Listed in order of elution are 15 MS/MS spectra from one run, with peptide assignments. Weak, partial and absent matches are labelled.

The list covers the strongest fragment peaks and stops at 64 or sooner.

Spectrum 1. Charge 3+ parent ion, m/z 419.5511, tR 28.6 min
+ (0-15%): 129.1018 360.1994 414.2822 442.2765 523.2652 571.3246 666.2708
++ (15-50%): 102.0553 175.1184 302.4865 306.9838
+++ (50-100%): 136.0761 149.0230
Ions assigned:
y1 +R	175.1184
y4 +ANY	523.2652
b4	442.2765
b5 +E	571.3246
a4	414.2822
Imm-E	102.0553
Imm-Y	136.0761
Putative peptide: RLTAEYANYR (90%)
Share of listed intensity explained: 57% | Bonds covered: 4 of 9 | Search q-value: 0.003 | Measured neutral mass: 1255.631 Da | Order not fixed by the main ion series: R1-A4, A7-Y9

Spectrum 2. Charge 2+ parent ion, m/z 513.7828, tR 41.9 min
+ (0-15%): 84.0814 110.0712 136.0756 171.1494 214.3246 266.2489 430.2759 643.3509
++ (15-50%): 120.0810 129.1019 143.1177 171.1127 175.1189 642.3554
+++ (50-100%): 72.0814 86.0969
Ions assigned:
y1 +R	175.1189
y4 +LAA	430.2759
y6 +PD	642.3554
b2 +VA	171.1127
a2	143.1177
Imm-V	72.0814
Imm-L/I	86.0969
Putative peptide: VAVDPDLAAR (90%)
Share of listed intensity explained: 77% | Bonds covered: 4 of 9 | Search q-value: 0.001 | Measured neutral mass: 1025.551 Da | Order not fixed by the main ion series: V1-A2, V3-D4, P5-D6, L7-A9

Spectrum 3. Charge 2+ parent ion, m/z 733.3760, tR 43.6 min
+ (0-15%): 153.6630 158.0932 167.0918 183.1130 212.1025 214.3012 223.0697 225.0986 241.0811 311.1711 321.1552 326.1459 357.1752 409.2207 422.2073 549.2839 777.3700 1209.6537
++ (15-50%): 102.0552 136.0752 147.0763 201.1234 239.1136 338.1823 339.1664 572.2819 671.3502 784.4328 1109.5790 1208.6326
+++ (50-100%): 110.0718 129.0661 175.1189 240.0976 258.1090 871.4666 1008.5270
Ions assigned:
y1 +R	175.1189
y2 +Y	338.1823
y3 +A	409.2207
y4 +Y	572.2819
y5 +V	671.3502
y6 +L	784.4328
y7 +S	871.4666
y8 +H	1008.5270
y9 +T	1109.5790
y10 +V	1208.6326
b2 +EQ	258.1090
b3 +V	357.1752
y1-NH3	158.0932
y2-NH3	321.1552
b2-H2O	240.0976
b2-NH3	241.0811
b3-H2O	339.1664
a1	102.0552
internal VT-H2O	183.1130
internal VT	201.1234
internal HS	225.0986
internal TH	239.1136
internal THS	326.1459
Imm-H	110.0718
Imm-Y	136.0752
Putative peptide: EQVTHSLVYAYR (99%)
Share of listed intensity explained: 83% | Bonds covered: 10 of 11 | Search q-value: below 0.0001 | Measured neutral mass: 1464.737 Da | Order not fixed by the main ion series: E1-Q2

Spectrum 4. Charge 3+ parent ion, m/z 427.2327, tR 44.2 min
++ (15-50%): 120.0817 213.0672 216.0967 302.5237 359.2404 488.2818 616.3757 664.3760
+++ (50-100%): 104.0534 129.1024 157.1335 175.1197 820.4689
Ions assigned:
y1 +R	175.1197
y3 +AL	359.2404
y4 +E	488.2818
y5 +K	616.3757
y7 +GF	820.4689
a2	157.1335
internal AGS	216.0967
Imm-M	104.0534
Imm-F	120.0817
Putative peptide: IAGSMGFKEALR (90%)
Share of listed intensity explained: 75% | Bonds covered: 5 of 11 | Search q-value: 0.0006 | Measured neutral mass: 1278.676 Da | Order not fixed by the main ion series: I1-M5, G6-F7, A10-L11

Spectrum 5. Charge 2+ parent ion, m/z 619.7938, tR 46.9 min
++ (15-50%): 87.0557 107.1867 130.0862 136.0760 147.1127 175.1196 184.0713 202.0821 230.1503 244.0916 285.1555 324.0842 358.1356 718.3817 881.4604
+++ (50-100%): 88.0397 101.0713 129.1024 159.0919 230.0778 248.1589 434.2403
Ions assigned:
y1 +K	147.1127
y2 +T	248.1589
y3 +W	434.2403
y6 +VNA	718.3817
y7 +Y	881.4604
b2 +ND	230.0778
b3 +Q	358.1356
y1-H2O	129.1024
y1-NH3	130.0862
y2-H2O	230.1503
a1	87.0557
a2	202.0821
internal DQ	244.0916
internal VNA	285.1555
Imm-D	88.0397
Imm-Q	101.0713
Imm-Y	136.0760
Imm-W	159.0919
Putative peptide: NDQYVNAWTK (99%)
Share of listed intensity explained: 90% | Bonds covered: 6 of 9 | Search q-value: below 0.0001 | Measured neutral mass: 1237.573 Da | Order not fixed by the main ion series: N1-D2, V5-A7

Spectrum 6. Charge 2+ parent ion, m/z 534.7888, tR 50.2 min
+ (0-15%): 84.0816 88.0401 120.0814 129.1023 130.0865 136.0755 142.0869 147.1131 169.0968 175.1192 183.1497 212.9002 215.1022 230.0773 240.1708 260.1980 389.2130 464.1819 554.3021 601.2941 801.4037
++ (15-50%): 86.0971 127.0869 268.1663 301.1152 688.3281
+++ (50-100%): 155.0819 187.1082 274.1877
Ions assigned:
y1 +R	175.1192
y2 +V	274.1877
y3 +D	389.2130
y5 +PD	601.2941
y6 +S	688.3281
y7 +I	801.4037
b2 +GP	155.0819
b3 +L	268.1663
a2	127.0869
a3	240.1708
internal DV-CO	187.1082
internal DV	215.1022
Imm-L/I	86.0971
Imm-D	88.0401
Putative peptide: GPLISPDDVR (99%)
Share of listed intensity explained: 77% | Bonds covered: 7 of 9 | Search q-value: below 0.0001 | Measured neutral mass: 1067.563 Da | Order not fixed by the main ion series: G1-P2, P6-D7

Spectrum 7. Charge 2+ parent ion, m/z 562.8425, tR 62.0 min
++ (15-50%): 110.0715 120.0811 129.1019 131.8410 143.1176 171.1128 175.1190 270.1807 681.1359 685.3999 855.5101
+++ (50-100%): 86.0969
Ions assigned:
y1 +R	175.1190
y7	685.3999
y9 +AV	855.5101
b2 +GL	171.1128
b3 +V	270.1807
a2	143.1176
Imm-L/I	86.0969
Putative peptide: GLVAVASAIPAR (90%)
Share of listed intensity explained: 67% | Bonds covered: 4 of 11 | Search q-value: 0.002 | Measured neutral mass: 1123.670 Da | Order not fixed by the main ion series: G1-L2, A4-V5, A6-A11

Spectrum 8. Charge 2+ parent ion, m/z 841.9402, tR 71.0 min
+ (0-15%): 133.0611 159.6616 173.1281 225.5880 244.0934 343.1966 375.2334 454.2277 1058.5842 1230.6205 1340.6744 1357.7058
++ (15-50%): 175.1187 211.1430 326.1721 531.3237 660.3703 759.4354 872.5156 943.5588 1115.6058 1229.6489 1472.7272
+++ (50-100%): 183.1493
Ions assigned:
y1 +R	175.1187
y3 +SI	375.2334
y5 +GV	531.3237
y6 +E	660.3703
y7 +V	759.4354
y8 +L	872.5156
y9 +A	943.5588
y10 +D	1058.5842
y11 +G	1115.6058
y12 +N	1229.6489
y13 +Q	1357.7058
y14 +D	1472.7272
b2 +PI	211.1430
b3 +D	326.1721
b4 +Q	454.2277
y13-NH3	1340.6744
a2	183.1493
internal DQ	244.0934
Putative peptide: PIDQNGDALVEGVSIR (99%)
Share of listed intensity explained: 92% | Bonds covered: 12 of 15 | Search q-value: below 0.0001 | Measured neutral mass: 1681.866 Da | Order not fixed by the main ion series: P1-I2, G12-V13, S14-I15

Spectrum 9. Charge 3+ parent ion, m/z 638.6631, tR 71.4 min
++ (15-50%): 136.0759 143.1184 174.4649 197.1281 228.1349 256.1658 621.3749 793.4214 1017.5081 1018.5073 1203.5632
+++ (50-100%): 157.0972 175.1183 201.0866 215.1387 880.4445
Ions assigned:
y1 +R	175.1183
y5	621.3749
y7 +GD	793.4214
y8 +S	880.4445
y9 +H	1017.5081
y11 +DA	1203.5632
b2 +VG	157.0972
b3 +V	256.1658
internal AE	201.0866
internal GVA	228.1349
Imm-Y	136.0759
y9 isotope	1018.5073
Putative peptide: VGVAEIAADAHSGDVYALR (90%)
Share of listed intensity explained: 79% | Bonds covered: 8 of 18 | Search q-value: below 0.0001 | Measured neutral mass: 1912.967 Da | Order not fixed by the main ion series: V1-G2, A4-A8, D9-A10, G13-D14, V15-L18

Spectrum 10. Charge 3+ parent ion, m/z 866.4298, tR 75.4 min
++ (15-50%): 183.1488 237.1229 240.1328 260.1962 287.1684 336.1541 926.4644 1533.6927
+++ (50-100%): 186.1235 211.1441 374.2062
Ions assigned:
y2 +IK	260.1962
y8	926.4644
y13	1533.6927
b2 +GK	186.1235
b3 +T	287.1684
internal PL-CO	183.1488
internal PL	211.1441
internal AAP	240.1328
internal TYA	336.1541
internal PLY	374.2062
Putative peptide: GKTYAAPLYVEAEFMNHQTGEIK (60%)
Measured neutral mass: 2596.268 Da

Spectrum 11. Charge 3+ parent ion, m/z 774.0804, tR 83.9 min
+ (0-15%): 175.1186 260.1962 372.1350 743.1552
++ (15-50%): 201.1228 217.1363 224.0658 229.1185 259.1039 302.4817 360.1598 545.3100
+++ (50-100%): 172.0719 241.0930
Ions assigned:
y2 +LK	260.1962
y5 +GPM	545.3100
b2 +NG	172.0719
b3 +S	259.1039
b3-H2O	241.0930
b4-H2O	372.1350
internal VT	201.1228
internal LD	229.1185
internal MLD	360.1598
Putative peptide: NGSMLDIVTQVRPHNIGPMLK (60%)
Measured neutral mass: 2319.219 Da

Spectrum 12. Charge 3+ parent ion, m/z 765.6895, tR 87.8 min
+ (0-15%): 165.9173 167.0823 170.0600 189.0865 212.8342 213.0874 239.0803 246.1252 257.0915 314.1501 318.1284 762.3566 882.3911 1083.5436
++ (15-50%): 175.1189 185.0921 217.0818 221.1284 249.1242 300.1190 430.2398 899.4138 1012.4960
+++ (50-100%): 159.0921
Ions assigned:
y1 +R	175.1189
y4 +PGT	430.2398
y7 +C(cam)AT	762.3566
y8 +H	899.4138
y9 +L	1012.4960
y10 +A	1083.5436
y8-NH3	882.3911
a2	246.1252
internal PS-H2O	167.0823
internal PS	185.0921
internal SE-CO	189.0865
internal SE	217.0818
internal TF-CO	221.1284
internal TF	249.1242
internal SET-H2O	300.1190
internal SET	318.1284
Imm-W	159.0921
Putative peptide: WSETFPSFTEALHC(cam)ATPGTR (90%)
Share of listed intensity explained: 85% | Bonds covered: 6 of 19 | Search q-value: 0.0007 | Measured neutral mass: 2294.047 Da | Order not fixed by the main ion series: W1-E10, C14-T16, P17-T19

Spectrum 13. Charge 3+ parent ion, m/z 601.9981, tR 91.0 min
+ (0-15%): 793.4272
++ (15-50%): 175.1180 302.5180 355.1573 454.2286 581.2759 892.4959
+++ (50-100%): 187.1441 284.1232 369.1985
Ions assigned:
y1 +R	175.1180
y3 +HG	369.1985
y5 +PD	581.2759
y7 +VL	793.4272
y8 +V	892.4959
a2	187.1441
internal PAD	284.1232
internal PADA	355.1573
internal PADAV	454.2286
Putative peptide: TLPADAVMIVVLPDHGR (90%)
Share of listed intensity explained: 95% | Bonds covered: 5 of 16 | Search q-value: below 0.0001 | Measured neutral mass: 1802.972 Da | Order not fixed by the main ion series: T1-I9, V11-L12, P13-D14, H15-G16

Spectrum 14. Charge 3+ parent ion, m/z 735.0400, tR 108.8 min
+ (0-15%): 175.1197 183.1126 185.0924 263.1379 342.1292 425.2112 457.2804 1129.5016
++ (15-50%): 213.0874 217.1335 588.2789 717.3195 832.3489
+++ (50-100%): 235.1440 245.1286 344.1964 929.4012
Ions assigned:
y1 +R	175.1197
y4 +SYY	588.2789
y5 +E	717.3195
y6 +D	832.3489
y7 +P	929.4012
y9 +SL	1129.5016
b2 +YV	263.1379
b2-H2O	245.1286
a2	235.1440
internal PD-CO	185.0924
internal PD	213.0874
internal PDE	342.1292
internal VPF	344.1964
internal PFVI	457.2804
Putative peptide: YVPFVIQGGLSLPDESYYR (90%)
Share of listed intensity explained: 90% | Bonds covered: 7 of 18 | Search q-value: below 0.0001 | Measured neutral mass: 2202.098 Da | Order not fixed by the main ion series: Y1-V2, P3-L10, S11-L12, S16-Y18

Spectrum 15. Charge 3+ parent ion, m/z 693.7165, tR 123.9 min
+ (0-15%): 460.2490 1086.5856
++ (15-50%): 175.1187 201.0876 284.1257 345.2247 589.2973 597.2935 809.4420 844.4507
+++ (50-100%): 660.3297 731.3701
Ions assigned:
y1 +R	175.1187
y3 +AV	345.2247
y4 +D	460.2490
y5 +E	589.2973
y6 +A	660.3297
y7 +A	731.3701
y8 +I	844.4507
y10 +EL	1086.5856
b8	809.4420
internal AE	201.0876
internal PAD	284.1257
Putative peptide: PLLTTPADLAELIAAEDAVR (90%)
Share of listed intensity explained: 96% | Bonds covered: 9 of 19 | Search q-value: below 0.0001 | Measured neutral mass: 2078.128 Da | Order not fixed by the main ion series: P1-D8, L9-A10, E11-L12, A18-V19

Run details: The origin of the sample is Microbacterium sp. LEw-1055. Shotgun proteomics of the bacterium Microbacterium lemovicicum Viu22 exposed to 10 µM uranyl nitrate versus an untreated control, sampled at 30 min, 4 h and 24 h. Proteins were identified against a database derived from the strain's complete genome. The sample: strain: Viu22. Protease: trypsin. Tandem mass spectra were obtained on Q Exactive HF.